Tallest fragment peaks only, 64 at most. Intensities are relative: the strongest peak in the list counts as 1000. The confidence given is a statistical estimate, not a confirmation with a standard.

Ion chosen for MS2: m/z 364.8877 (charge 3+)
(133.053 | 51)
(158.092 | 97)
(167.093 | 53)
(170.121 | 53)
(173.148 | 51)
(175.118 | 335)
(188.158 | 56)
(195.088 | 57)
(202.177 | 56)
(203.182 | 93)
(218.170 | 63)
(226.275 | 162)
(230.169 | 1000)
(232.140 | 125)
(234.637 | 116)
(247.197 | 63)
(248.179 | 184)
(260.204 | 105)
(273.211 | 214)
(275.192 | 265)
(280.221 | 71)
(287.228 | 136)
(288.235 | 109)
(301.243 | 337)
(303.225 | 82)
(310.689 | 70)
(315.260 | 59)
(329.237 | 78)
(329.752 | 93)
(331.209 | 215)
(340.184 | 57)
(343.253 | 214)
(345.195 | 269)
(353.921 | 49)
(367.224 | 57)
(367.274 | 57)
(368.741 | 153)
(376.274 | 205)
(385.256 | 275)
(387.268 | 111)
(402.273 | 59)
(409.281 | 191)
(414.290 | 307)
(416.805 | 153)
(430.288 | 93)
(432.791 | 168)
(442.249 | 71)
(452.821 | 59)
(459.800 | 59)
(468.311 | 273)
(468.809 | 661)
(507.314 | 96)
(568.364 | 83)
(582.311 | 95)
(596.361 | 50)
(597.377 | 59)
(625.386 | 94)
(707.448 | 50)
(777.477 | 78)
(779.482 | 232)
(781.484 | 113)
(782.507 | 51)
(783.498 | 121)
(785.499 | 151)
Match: [+229.1629]-LAPGGHVGR
Conf.: almost certain, 99%
Also possible: -
Modified residues: a TMT 6/10/11-plex tag on the N-terminus
Formula: C45[13C]4H82N15[15N]O12
Calculated monoisotopic mass: 1091.6403 Da
Precursor error: +0.9 ppm
Matched intensity: 30%
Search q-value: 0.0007
Protein: Large ribosomal subunit protein uL4 (RPL4, P36578)
Taxon: Homo sapiens
Observed mass: 1091.641 Da
Fragment annotation:
(133.053 | 51) unassigned
(158.092 | 97) y1-NH3
(167.093 | 53) unassigned
(170.121 | 53) unassigned
(173.148 | 51) unassigned
(175.118 | 335) y1
(188.158 | 56) unassigned
(195.088 | 57) unassigned
(202.177 | 56) unassigned
(203.182 | 93) unassigned
(218.170 | 63) unassigned
(226.275 | 162) unassigned
(230.169 | 1000) whole tag
(232.140 | 125) y2
(234.637 | 116) y4^2
(247.197 | 63) unassigned
(248.179 | 184) unassigned
(260.204 | 105) unassigned
(273.211 | 214) unassigned
(275.192 | 265) unassigned
(280.221 | 71) unassigned
(287.228 | 136) unassigned
(288.235 | 109) unassigned
(301.243 | 337) unassigned
(303.225 | 82) unassigned
(310.689 | 70) unassigned
(315.260 | 59) a1
(329.237 | 78) unassigned
(329.752 | 93) unassigned
(331.209 | 215) y3
(340.184 | 57) y7^2
(343.253 | 214) b1
(345.195 | 269) unassigned
(353.921 | 49) unassigned
(367.224 | 57) unassigned
(367.274 | 57) unassigned
(368.741 | 153) unassigned
(376.274 | 205) unassigned
(385.256 | 275) unassigned
(387.268 | 111) unassigned
(402.273 | 59) unassigned
(409.281 | 191) unassigned
(414.290 | 307) b2
(416.805 | 153) unassigned
(430.288 | 93) unassigned
(432.791 | 168) unassigned
(442.249 | 71) unassigned
(452.821 | 59) unassigned
(459.800 | 59) unassigned
(468.311 | 273) unassigned
(468.809 | 661) unassigned
(507.314 | 96) unassigned
(568.364 | 83) b4
(582.311 | 95) y6
(596.361 | 50) unassigned
(597.377 | 59) unassigned
(625.386 | 94) b5
(707.448 | 50) unassigned
(777.477 | 78) unassigned
(779.482 | 232) unassigned
(781.484 | 113) unassigned
(782.507 | 51) unassigned
(783.498 | 121) unassigned
(785.499 | 151) unassigned

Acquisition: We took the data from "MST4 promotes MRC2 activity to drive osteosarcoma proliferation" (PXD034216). The sample under study is from Homo sapiens. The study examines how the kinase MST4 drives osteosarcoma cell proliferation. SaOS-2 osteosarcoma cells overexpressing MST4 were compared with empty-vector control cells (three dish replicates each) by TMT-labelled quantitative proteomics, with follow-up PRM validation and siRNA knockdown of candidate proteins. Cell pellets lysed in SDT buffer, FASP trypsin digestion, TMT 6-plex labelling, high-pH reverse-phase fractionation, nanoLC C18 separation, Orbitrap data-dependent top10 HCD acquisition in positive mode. Experimental condition: strain: SaOS-2; material: osteosarcoma cells; tmt mix: MST4 overexpression and empty vector control, three replicates each. Protease for the digest: trypsin. For these measurements the instrument was Orbitrap Fusion and fragmentation was done by HCD.